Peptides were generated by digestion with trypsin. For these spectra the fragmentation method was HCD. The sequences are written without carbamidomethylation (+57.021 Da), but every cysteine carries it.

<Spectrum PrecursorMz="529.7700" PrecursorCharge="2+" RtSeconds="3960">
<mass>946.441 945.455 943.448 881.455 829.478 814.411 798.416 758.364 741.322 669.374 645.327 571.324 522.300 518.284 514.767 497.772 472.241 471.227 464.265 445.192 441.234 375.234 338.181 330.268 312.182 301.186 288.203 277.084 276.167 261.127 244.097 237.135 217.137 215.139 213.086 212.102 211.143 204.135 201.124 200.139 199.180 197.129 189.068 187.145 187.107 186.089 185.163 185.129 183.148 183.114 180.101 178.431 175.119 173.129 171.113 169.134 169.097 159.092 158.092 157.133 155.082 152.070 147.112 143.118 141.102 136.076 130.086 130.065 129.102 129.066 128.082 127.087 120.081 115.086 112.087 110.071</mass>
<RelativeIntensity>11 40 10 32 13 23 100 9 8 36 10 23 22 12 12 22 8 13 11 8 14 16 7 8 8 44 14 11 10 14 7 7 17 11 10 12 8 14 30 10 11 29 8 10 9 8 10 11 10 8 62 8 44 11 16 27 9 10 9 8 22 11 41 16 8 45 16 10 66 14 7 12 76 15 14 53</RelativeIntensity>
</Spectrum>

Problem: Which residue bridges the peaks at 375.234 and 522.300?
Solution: Peak-to-peak difference 147.066; matches phenylalanine (F), residue mass 147.068.

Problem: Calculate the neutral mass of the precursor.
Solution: Neutral mass: 1057.525 Da; formula: (m/z − 1.00728) × 2.

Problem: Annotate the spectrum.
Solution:
175.119	y1
288.203	y2
375.234	y3
522.300	y4
669.374	y5
798.416	y6
945.455	y7
261.127	b2
158.092	y1-NH3
881.455	y7-CH4SO
197.129	b2-CH4SO
497.772	prec-CH4SO 2+
112.087	R-NH3 immonium
120.081	F immonium

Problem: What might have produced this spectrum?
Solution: IM[Oxidation]EFFSLR, probability 0.99

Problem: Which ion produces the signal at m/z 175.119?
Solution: m/z 175.119 represents y1, namely the last residue (R), charge 1+.

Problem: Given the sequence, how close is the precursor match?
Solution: Compared with the calculated m/z (529.7706), the error amounts to -1.1 ppm.

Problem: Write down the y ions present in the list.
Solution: y1, y2, y3, y4, y5, y6 and y7.

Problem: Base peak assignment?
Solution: The ion observed at m/z 798.416 is y6. It represents the last 6 residues (EFFSLR), charge 1+.